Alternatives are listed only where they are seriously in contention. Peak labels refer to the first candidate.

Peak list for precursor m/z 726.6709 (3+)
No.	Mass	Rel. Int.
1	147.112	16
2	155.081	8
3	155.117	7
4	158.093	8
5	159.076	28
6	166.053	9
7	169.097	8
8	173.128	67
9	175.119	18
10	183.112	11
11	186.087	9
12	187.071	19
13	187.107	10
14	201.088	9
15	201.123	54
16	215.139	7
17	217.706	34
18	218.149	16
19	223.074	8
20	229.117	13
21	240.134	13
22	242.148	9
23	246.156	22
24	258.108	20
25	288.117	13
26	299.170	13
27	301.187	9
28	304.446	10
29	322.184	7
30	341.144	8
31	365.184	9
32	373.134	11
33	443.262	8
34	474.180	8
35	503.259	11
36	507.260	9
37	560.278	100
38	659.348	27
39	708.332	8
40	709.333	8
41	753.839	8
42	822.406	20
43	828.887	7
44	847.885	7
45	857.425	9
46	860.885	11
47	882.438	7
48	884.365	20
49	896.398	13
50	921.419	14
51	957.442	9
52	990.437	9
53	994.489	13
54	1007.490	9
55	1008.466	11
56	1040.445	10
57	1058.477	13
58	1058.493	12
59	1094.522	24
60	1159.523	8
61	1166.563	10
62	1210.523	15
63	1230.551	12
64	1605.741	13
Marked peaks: nothing assigned
Assignment: unidentified
Neutral mass: 2176.991 Da

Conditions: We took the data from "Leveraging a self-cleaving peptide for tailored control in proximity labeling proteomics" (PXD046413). Species: Homo sapiens. Experimental condition: material: cells; extract: streptavidin pull-down of biotinylated proteins. Digestion enzyme: trypsin. Mass spectrometer used: Q Exactive HF. Fragment peaks have been charge-reduced to 1+ wherever their charge could be determined.